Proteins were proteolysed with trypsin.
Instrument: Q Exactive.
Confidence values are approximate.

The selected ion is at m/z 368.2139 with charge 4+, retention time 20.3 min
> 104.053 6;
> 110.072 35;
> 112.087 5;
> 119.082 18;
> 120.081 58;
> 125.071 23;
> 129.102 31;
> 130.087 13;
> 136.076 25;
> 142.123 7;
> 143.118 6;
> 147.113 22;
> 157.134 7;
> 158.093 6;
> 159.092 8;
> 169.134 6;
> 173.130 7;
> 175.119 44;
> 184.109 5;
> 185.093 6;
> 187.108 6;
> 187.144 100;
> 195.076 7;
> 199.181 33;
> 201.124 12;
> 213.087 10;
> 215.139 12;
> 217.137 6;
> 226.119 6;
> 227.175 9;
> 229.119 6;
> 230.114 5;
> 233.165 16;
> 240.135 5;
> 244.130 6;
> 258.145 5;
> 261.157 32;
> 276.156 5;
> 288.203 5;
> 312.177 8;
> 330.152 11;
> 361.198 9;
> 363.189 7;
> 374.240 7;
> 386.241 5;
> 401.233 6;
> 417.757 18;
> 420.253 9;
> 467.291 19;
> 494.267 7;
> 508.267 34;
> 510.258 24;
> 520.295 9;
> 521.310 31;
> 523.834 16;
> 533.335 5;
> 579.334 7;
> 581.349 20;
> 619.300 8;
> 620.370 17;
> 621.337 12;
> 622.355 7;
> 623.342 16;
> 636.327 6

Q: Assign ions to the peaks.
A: {"175.119": "y(1)", "288.203": "y(2)", "579.334": "y(5)", "417.757": "y(7) 2+", "467.291": "y(8) 2+", "523.834": "y(9) 2+", "581.349": "y(10) 2+", "420.253": "y(11) 3+", "158.093": "y(1)-NH3", "195.076": "b(2)-NH3", "184.109": "a(2)", "110.072": "Imm-H", "112.087": "Imm-R-NH3"}

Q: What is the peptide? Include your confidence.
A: NPPDIVVRPGHIR
Certainty: firm

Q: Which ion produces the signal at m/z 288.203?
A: m/z 288.203 is y(2): the last 2 residues (IR), charge 1+.